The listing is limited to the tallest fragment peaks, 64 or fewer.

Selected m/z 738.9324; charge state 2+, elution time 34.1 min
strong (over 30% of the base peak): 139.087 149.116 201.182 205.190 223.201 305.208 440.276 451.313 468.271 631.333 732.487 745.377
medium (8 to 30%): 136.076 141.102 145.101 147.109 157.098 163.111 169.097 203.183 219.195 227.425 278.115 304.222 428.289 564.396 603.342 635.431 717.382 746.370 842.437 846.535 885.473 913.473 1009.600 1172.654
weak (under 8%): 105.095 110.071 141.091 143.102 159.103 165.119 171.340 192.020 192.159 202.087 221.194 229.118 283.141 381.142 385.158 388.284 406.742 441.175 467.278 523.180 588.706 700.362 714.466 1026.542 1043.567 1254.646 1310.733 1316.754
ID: [+304.2054]-YYNPALK[+304.2054] (fair) or [+304.2054]-YYNAPLK[+304.2054] (speculative)
Peak identities for the first candidate: 136.076 (imm(Y)); 141.102 (internal PA-CO); 169.097 (internal PA); 305.208 (tag ion); 440.276 (a1); 451.313 (y1); 468.271 (b1); 564.396 (y2); 603.342 (a2); 631.333 (b2); 635.431 (y3); 717.382 (a3); 732.487 (y4); 745.377 (b3); 842.437 (b4); 846.535 (y5); 885.473 (a5); 913.473 (b5); 1009.600 (y6); 1026.542 (b6)

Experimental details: Sample organism: Capra hircus. Sample conditions: strain: Anhui white goat; material: ovary; itraq mix: prepubertal and pubertal ovaries. Proteolysis: trypsin. For these measurements the instrument was Q Exactive HF.